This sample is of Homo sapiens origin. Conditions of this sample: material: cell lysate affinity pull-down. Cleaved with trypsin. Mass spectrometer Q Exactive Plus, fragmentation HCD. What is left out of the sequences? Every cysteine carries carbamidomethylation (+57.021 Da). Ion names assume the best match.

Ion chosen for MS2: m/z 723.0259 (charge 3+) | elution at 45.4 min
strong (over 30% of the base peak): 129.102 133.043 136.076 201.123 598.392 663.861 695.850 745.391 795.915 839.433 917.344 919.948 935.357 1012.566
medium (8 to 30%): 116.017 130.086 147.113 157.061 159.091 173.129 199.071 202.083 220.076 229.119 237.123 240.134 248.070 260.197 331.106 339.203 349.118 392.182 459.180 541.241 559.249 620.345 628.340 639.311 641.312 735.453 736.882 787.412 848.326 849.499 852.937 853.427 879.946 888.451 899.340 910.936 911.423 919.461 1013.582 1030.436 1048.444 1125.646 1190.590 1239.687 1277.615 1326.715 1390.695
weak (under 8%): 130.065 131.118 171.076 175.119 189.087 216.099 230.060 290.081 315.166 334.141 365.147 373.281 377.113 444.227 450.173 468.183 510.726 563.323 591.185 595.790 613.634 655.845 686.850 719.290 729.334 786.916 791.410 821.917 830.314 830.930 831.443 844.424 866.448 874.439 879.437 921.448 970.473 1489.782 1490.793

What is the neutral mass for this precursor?
A neutral mass of 2166.056 Da follows from (m/z − 1.00728) × 3.

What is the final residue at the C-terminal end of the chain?
Lysine (K)

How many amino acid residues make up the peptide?
A total of 18 residues.

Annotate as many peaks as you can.
147.113: y1 +K, 260.197: y2 +I, 373.281: y3 +L, 598.392: y5 +PQ, 735.453: y6 +H, 849.499: y7 +N, 1012.566: y8 +Y, 1125.646: y9 +L, 563.323: y9++, 1239.687: y10 +N, 620.345: y10++, 1326.715: y11 +S, 663.861: y11++, 1489.782: y12 +Y, 745.391: y12++, 795.915: y13++ +T, 839.433: y14++ +S, 129.102: y1-H2O, 130.086: y1-NH3, 736.882: y12-NH3++, 786.916: y13-H2O++, 787.412: y13-NH3++, 830.930: y14-NH3++, 910.936: y15-NH3++, 199.071: b2-H2O, 189.087: a2, 173.129: SI-CO internal, 201.123: SI internal, 202.083: SN internal, 220.076: CS-CO internal, 230.060: CS-H2O internal, 248.070: CS internal, 315.166: SNL internal, 331.106: CST-H2O internal, 339.203: PQL internal, 349.118: CST internal, 365.147: YSN internal, 133.043: immonium C(cam), 136.076: immonium Y, 1490.793: y12 isotope

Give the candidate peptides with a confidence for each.
#1 ESICSTYSNLYNHPQLIK [fairly high, 90%]

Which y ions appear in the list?
y1, y2, y3, y5, y6, y7, y8, y9, y10, y11, y12, y13 and y14.